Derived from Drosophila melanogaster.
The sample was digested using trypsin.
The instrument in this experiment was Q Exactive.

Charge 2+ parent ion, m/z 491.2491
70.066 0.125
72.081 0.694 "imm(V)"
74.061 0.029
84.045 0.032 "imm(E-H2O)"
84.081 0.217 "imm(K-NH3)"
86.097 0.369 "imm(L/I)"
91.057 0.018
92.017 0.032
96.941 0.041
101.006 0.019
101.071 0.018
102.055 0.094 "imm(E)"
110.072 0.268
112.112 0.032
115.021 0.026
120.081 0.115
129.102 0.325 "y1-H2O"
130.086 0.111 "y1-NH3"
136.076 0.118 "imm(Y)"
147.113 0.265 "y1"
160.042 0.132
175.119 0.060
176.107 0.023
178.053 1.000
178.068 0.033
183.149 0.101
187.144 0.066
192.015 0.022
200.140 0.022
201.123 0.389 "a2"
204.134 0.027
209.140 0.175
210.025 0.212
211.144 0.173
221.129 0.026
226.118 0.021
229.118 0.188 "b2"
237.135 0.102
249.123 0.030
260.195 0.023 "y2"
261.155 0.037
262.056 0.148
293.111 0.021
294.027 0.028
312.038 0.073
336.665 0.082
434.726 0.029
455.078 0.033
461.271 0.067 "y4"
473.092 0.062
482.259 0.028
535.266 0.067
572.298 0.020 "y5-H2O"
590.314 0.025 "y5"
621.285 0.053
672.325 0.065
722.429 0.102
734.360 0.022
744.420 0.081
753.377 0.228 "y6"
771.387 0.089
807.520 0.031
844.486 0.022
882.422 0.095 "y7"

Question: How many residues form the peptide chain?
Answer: The peptide is 8 residues long.

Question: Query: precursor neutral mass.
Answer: 980.484 Da, the result of (m/z minus 1.00728) times 2.

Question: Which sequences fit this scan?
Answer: VEYENSLK
Estimated probability: 0.99

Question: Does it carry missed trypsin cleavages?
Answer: Missed cleavages: none.

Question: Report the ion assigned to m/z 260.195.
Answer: The ion y2 gives the peak at m/z 260.195; it corresponds to the last 2 residues (LK), charge 1+.

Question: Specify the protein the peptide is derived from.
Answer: Large ribosomal subunit protein mL46 (mRpL46, Q9W086), residues 58 to 65.